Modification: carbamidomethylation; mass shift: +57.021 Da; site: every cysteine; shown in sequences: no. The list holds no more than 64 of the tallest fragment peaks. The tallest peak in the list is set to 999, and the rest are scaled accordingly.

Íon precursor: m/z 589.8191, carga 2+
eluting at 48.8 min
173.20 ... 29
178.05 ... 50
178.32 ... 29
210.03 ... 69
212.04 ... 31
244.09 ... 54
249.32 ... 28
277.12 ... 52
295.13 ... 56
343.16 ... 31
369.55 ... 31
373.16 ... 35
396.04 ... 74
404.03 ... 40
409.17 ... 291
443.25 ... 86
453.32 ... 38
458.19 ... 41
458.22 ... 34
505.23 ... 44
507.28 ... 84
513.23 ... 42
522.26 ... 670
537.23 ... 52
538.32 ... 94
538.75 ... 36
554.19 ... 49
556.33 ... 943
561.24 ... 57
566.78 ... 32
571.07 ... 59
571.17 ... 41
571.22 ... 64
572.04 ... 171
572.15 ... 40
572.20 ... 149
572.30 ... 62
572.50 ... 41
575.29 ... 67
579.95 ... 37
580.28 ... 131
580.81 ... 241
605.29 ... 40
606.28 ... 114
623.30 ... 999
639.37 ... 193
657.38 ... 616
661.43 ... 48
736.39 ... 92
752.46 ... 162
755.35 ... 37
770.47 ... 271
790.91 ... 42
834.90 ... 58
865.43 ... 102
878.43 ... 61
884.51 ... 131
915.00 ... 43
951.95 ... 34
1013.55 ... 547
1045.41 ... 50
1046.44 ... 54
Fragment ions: y_2 295.13, y_3 409.17, y_4 522.26, y_5 623.30, y_6 736.39, y_7 865.43, b_4 443.25, b_5 556.33, b_6 657.38, b_7 770.47, b_8 884.51, b_9 1013.55, y_2-H2O 277.12, y_4-NH3 505.23, y_5-H2O 605.29, y_5-NH3 606.28, b_5-H2O 538.32, b_6-H2O 639.37, b_7-H2O 752.46, prec-H2O(2+) 580.81, int(NE) 244.09, int(TLNE) 458.22
Best hit: IVTELTLNEF, 0.99
Molecular formula: C54H87N11O18
Mass error: +0.5 ppm
Intensity explained: 73%
Bond coverage: 7 of 9
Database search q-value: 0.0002
Order taken from the database: I1-T3

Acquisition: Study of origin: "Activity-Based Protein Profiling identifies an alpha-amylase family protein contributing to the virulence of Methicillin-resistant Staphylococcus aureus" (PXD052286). The origin of the sample is Staphylococcus aureus. The sample: strain: USA300 JE2; material: cells; medium: tryptic soy agar with 100 mM MgCl2; time: 24 h growth; extract: streptavidin enrichment of probe-labelled proteins. Cleaved with trypsin. Peptides were fragmented with CID and the spectra were recorded on LTQ Orbitrap.